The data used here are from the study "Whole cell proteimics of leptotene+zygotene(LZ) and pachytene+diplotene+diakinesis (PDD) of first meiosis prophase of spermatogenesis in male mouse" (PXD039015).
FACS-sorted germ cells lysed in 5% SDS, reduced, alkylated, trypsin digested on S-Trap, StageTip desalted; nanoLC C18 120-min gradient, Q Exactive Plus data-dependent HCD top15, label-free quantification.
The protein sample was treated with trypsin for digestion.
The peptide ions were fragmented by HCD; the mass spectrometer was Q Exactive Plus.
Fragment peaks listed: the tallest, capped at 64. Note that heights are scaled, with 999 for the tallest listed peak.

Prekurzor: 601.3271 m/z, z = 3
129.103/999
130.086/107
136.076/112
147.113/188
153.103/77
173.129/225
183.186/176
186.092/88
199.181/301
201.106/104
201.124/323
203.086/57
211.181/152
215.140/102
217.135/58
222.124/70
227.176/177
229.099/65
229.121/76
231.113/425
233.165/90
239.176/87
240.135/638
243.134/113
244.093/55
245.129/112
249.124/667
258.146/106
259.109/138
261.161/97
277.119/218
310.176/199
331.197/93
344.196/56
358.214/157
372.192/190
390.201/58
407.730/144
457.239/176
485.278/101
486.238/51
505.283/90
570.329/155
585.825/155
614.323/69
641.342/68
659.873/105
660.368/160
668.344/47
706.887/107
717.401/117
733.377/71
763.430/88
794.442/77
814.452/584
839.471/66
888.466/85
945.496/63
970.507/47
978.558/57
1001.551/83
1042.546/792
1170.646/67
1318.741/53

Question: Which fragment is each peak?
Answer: {"y1 +K": 147.113, "y2 +Y": 310.176, "y4 +LF": 570.329, "y5 +F": 717.401, "y6 +P": 814.452, "y6^2": 407.730, "y7 +M": 945.496, "y8 +P": 1042.546, "y9 +K": 1170.646, "y9^2": 585.825, "y11^2 +IE": 706.887, "y12^2 +L": 763.430, "b2 +EF": 277.119, "b3 +L": 390.201, "y1-H2O": 129.103, "y1-NH3": 130.086, "y10-H2O^2": 641.342, "b2-H2O": 259.109, "b3-H2O": 372.192, "b4-H2O": 485.278, "b5-H2O": 614.323, "b7-H2O": 839.471, "b8-H2O": 970.507, "a2": 249.124, "int(LI-CO)": 199.181, "int(PM-CO)": 201.106, "int(IE-CO)": 215.140, "int(PF-CO)": 217.135, "int(LI)": 227.176, "int(PM)": 229.099, "int(FL-CO)": 233.165, "int(EK-H2O)": 240.135, "int(IE)": 243.134, "int(PF)": 245.129, "int(EK)": 258.146, "int(FL)": 261.161, "int(PFL)": 358.214, "int(EKPM)": 486.238, "int(PFLF)": 505.283, "int(PFLFY)": 668.344, "int(PMPFLF)": 733.377, "Y immonium": 136.076}

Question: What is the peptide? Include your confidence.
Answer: EFLIEKPMPFLFYK
Reliability: 99%

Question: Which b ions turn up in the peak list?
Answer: b2 and b3.

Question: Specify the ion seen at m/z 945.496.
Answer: At m/z 945.496: y7, corresponding to the last 7 residues (MPFLFYK), charge 1+.

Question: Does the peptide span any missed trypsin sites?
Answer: Zero missed sites.

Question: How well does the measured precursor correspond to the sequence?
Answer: The calculated m/z comes out at 601.3248, for an error of +3.9 ppm.